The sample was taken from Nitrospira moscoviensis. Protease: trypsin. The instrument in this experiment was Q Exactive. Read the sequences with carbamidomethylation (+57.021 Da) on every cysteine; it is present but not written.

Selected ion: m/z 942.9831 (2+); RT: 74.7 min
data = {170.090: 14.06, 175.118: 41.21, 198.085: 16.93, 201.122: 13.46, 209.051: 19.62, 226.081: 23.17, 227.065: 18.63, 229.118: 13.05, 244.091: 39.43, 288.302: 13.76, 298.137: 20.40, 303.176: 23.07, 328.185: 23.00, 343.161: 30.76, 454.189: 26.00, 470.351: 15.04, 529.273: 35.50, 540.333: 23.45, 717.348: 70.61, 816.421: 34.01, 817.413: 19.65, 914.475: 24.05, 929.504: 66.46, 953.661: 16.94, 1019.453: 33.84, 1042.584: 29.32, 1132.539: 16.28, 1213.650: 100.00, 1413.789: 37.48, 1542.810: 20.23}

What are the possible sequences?
- QDVESIGNILVSTPEGAR (secure, 99%)

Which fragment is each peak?
- y1, 175.118
- y3, 303.176
- y5, 529.273
- y7, 717.348
- y8, 816.421
- y9, 929.504
- y10, 1042.584
- y12, 1213.650
- y15, 1542.810
- b2, 244.091
- b3, 343.161
- b2-H2O, 226.081
- b2-NH3, 227.065
- b4-H2O, 454.189
- internal SI, 201.122
- internal VE, 229.118

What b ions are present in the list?
b2 and b3.